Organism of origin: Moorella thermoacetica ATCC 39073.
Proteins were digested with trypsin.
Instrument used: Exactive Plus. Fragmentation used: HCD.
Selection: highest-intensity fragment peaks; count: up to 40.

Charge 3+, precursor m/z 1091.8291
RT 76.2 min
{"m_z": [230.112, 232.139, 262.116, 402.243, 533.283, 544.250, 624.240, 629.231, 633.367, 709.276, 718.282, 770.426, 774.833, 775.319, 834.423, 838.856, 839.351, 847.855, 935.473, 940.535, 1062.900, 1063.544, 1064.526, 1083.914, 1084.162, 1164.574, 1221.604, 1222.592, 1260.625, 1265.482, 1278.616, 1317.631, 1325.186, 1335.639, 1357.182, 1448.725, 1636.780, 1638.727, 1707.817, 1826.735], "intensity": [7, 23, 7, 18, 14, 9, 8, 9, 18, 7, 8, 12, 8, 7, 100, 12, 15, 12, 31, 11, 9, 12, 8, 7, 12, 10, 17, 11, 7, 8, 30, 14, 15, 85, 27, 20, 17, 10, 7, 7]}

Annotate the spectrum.
834.423 → y8
1335.639 → y14
935.473 → y9
1278.616 → y13
232.139 → y2
1448.725 → y15
402.243 → y4
1221.604 → y12
1636.780 → y17
839.351 → b17-H2O²⁺ 13C
533.283 → y5
1317.631 → y14-H2O
838.856 → b17-H2O²⁺
847.855 → b17²⁺
1164.574 → y11
629.231 → b6
1265.482 → b12
624.240 → b12-H2O²⁺
718.282 → b14-H2O²⁺
1707.817 → y18
230.112 → internal-TQ

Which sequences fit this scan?
DHAGM(+15.99)TPSGM(+15.99)TFSTLAGMIGGGTQTPGFMGIGR
Confidence: very strong, 99%
Other contenders: none

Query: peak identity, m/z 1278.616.
The ion observed at m/z 1278.616 is y13. It represents the last 13 residues (GGTQTPGFMGIGR), charge 1+.

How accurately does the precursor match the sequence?
Error -2.1 ppm vs. calculated m/z 1091.8314.